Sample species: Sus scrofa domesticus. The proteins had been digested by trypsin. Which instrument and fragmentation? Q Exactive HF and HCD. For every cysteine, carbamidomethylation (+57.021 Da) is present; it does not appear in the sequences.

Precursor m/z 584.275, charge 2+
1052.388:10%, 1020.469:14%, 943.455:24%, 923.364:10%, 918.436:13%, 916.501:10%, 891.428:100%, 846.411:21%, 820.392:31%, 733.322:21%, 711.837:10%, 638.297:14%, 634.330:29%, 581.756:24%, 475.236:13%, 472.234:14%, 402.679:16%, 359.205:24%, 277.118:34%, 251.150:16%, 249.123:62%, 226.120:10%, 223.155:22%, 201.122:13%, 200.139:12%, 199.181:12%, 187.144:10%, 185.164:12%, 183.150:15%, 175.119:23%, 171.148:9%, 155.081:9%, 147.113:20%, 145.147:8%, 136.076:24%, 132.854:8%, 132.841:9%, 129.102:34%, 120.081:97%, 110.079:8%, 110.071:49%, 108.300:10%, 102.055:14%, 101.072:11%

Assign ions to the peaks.
101.072 is imm Q | 102.055 is imm E | 120.081 is imm F | 175.119 is y1 | 226.120 is internal-QP | 249.123 is a2 | 277.118 is b2 | 359.205 is y3 | 634.330 is y5 | 820.392 is y7 | 891.428 is y8 | 1020.469 is y9

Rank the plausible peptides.
FEAGEFQPSR
Assignment confidence: high

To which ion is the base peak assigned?
At m/z 891.428 the ion is y8, which denotes the last 8 residues (AGEFQPSR), charge 1+.

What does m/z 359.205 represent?
The ion at m/z 359.205 is y3, corresponding to the last 3 residues (PSR), charge 1+.